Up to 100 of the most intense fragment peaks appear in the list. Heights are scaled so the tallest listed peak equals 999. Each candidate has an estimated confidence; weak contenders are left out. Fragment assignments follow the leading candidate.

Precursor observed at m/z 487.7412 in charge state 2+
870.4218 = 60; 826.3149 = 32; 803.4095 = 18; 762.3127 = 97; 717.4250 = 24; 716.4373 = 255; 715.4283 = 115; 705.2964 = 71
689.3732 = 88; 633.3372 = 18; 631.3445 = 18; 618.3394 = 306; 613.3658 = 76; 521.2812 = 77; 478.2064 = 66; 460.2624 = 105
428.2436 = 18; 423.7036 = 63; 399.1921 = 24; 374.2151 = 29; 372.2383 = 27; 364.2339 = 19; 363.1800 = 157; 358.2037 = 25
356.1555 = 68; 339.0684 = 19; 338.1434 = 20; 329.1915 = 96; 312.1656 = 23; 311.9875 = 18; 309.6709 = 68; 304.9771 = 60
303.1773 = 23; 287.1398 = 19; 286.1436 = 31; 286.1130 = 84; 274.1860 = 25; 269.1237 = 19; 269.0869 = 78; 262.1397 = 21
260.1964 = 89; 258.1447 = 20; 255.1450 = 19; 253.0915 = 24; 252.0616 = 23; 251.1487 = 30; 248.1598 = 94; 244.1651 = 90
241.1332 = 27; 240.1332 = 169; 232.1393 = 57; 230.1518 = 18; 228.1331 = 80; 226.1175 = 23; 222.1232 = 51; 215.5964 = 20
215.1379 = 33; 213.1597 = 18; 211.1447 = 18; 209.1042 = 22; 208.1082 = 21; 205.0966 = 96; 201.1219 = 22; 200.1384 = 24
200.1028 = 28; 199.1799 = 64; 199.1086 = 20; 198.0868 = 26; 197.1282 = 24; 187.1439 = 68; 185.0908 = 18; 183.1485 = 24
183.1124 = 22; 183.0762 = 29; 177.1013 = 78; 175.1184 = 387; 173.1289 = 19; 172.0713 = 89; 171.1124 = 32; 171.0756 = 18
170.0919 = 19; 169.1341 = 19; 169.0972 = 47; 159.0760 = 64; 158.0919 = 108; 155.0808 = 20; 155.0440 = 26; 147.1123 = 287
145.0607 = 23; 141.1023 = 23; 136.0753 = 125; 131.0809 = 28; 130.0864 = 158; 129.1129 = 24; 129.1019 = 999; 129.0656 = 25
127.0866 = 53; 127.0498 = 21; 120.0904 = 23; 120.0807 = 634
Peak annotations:
175.1184,y1 +R
303.1773,y2 +Q
374.2151,y3 +A
521.2812,y4 +F
618.3394,y5 +P
309.6709,y5^2
689.3732,y6 +A
803.4095,y7 +N
172.0713,b2 +NG
286.1130,b3 +N
158.0919,y1-NH3
155.0440,b2-NH3
269.0869,b3-NH3
120.0807,imm F
129.1129,imm R
First choice: NGNAPFAQR
ID confidence: very strong, 99%
PTMs: none | Chemical formula: C41H63N15O13 | Mass error: -5.3 ppm | Bonds covered: 7 of 8 | Protein match: Cytochrome c oxidase assembly factor 3 homolog, mitochondrial (Coa3, Q9D2R6) | Location: 14-22 | Species: Mus musculus | Precursor neutral mass: 973.468 Da | Residues whose order the peaks leave open: N1-G2

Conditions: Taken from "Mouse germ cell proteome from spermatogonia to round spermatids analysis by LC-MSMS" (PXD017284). Sample species: Mus musculus. Recorded for this sample: material: male germ cells; fraction: fraction 2. Protease: trypsin. For these measurements the instrument was Q Exactive HF and fragmentation was done by HCD.